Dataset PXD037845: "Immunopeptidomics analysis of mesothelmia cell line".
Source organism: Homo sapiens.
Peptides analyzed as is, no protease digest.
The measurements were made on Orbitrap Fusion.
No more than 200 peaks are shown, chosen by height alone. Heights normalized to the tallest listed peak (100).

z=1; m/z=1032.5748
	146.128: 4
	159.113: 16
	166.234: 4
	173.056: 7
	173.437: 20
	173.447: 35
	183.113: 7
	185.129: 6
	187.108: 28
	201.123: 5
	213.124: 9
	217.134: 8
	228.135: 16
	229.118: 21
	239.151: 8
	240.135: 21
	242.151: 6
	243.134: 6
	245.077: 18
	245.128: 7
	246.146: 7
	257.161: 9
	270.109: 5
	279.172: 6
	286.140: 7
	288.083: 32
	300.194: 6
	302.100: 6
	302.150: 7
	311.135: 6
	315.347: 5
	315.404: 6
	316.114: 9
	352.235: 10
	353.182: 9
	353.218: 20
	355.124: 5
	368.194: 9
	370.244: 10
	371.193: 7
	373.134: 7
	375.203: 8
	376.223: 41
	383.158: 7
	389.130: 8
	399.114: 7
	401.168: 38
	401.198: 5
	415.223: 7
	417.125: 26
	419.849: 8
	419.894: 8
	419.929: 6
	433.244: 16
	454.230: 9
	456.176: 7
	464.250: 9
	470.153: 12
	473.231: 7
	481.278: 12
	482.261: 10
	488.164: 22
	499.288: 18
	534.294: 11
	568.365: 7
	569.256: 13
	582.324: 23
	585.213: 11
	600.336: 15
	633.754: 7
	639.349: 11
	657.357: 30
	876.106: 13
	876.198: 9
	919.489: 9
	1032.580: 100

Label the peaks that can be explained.
279.172 (y2 +FL), 376.223 (y3 +P), 433.244 (y4 +G), 534.294 (y5 +T), 257.161 (b2 +KQ), 370.244 (b3 +I), 499.288 (b4 +E), 600.336 (b5 +T), 657.357 (b6 +G), 481.278 (b4-H2O), 482.261 (b4-NH3), 582.324 (b5-H2O), 639.349 (b6-H2O), 1032.580 (precursor), 302.150 (int GPF), 353.182 (int QIE-H2O), 371.193 (int QIE)

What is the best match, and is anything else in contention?
KQIETGPFL
How sure: confident

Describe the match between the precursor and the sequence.
The error is +2.3 ppm, given a calculated m/z of 1032.5724.

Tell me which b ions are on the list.
b2, b3, b4, b5 and b6.

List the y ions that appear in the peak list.
y2, y3, y4 and y5.